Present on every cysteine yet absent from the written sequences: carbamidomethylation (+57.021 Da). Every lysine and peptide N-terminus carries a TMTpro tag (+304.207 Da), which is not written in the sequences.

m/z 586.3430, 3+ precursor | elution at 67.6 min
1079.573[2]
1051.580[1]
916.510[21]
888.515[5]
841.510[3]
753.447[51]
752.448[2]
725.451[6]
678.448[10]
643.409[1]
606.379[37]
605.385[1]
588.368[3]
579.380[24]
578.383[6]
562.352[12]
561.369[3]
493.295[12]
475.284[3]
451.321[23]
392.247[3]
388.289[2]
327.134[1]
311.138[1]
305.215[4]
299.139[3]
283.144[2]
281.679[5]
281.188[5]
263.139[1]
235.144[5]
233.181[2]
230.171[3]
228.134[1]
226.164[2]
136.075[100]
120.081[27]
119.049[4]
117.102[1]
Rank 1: STIFYYVQK
ID confidence: very high
Modified residues: only the fixed ones
Formula: C72[13C]14H131N13[15N]4O21
Calculated mass: 1756.0057 Da
Explained intensity: 95%
Cleavages seen: 8 of 8
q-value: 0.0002
Protein: E3 ubiquitin-protein ligase HECTD1 (HECTD1, Q9ULT8)
Organism: Homo sapiens
Neutral mass: 1756.007 Da
Peaks accounted for:
mz,ion
120.081,Imm-F
136.075,Imm-Y
226.164,y1(2+)
228.134,int. VQ
235.144,int. YV-CO
263.139,int. YV
281.679,y2-NH3(2+)
283.144,int. FY-CO
299.139,int. YY-CO
305.215,whole tag
311.138,int. FY
327.134,int. YY
392.247,b1
451.321,y1
475.284,b2-H2O
493.295,b2
561.369,y2-H2O
562.352,y2-NH3
578.383,a3
579.380,y2
588.368,b3-H2O
606.379,b3
678.448,y3
725.451,a4
753.447,b4
841.510,y4
888.515,a5
916.510,b5
1051.580,a6
1079.573,b6

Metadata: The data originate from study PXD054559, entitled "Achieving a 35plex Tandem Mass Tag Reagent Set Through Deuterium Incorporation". Biological source: Homo sapiens. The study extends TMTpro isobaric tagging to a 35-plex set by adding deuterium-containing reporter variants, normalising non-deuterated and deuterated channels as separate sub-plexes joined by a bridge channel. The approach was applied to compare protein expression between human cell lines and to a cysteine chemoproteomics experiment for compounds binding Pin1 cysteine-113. Recorded for this sample: material: cells. For digestion, trypsin was used. The data were collected using HCD fragmentation.